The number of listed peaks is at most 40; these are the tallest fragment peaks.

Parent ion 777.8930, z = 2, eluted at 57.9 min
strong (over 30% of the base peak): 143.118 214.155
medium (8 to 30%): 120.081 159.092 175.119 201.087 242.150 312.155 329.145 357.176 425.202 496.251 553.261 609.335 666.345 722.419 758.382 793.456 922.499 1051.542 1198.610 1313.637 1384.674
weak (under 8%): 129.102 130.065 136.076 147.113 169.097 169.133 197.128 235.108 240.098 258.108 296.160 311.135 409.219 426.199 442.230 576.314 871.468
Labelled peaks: 143.118 [a_1], 214.155 [a_2], 357.176 [b_3], 1313.637 [y_11], 242.150 [b_2], 922.499 [y_8], 201.087 [internal EA], 120.081 [imm F], 793.456 [y_7], 1051.542 [y_9], 496.251 [y_4], 1198.610 [y_10], 175.119 [y_1], 609.335 [y_5], 722.419 [y_6], 1384.674 [y_12], 136.076 [imm Y], 235.108 [internal YA], 409.219 [y_3]
Peptide call: (cam)-LADFEEALLSYAR (0.85)
Formula: C70H107N17O23
Mass error: -0.7 ppm
Intensity explained: 71%
Protein: ATP synthase subunit alpha (atpA, B6EHT9)
Taxon: Aliivibrio salmonicida
Order not shown by the fragments: Y11-A12

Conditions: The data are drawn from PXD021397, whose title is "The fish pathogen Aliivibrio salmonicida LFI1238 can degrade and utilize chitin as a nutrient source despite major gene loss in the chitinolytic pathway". organism=Aliivibrio salmonicida LFI1238. Sample details: strain: LFI1238; medium: minimal medium with 1% beta-chitin as sole carbon source; time: mid-exponential phase. The digestion used trypsin. Instrument and fragmentation method: Q Exactive, HCD.